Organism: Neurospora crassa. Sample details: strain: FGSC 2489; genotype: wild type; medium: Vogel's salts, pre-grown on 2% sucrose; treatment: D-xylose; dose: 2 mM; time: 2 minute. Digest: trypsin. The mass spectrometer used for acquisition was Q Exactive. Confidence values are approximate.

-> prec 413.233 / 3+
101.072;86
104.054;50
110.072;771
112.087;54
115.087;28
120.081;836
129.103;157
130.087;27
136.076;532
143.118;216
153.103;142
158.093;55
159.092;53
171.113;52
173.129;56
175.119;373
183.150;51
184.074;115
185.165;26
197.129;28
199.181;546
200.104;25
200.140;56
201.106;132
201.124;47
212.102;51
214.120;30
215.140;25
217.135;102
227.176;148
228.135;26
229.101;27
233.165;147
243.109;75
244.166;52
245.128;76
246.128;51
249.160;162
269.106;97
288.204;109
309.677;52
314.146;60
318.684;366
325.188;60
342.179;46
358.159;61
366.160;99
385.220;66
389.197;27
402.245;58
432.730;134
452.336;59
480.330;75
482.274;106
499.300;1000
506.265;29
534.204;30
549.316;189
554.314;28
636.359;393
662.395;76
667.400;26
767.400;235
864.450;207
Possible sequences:
1) LLFPMHPNLR [0.99]
Elemental formula: C58H92N16O12S; Calculated mass: 1236.6801 Da; Protein: Deoxyribose-phosphate aldolase 2 (NCU00597, Q7SI54); Location: 132-141; Taxon: Neurospora crassa; Neutral mass: 1236.677 Da
Assignments:
m/z 499.30: y4
m/z 120.08: F immonium
m/z 110.07: H immonium
m/z 199.18: a2
m/z 636.36: y5
m/z 175.12: y1
m/z 318.68: y5^2
m/z 767.40: y6
m/z 864.45: y7
m/z 227.18: b2
m/z 432.73: y7^2
m/z 201.11: internal PM-28
m/z 288.20: y2
m/z 482.27: y4-17
m/z 217.14: internal FP-28
m/z 366.16: internal PMH
m/z 269.11: internal MH
m/z 245.13: internal FP
m/z 385.22: y3-17
m/z 325.19: internal PNL
m/z 402.25: y3
m/z 200.14: internal NL-28
m/z 158.09: y1-17
m/z 112.09: R-17 immonium
m/z 212.10: internal PN
m/z 104.05: M immonium
m/z 506.27: y8^2
m/z 229.10: internal PM
m/z 228.14: internal NL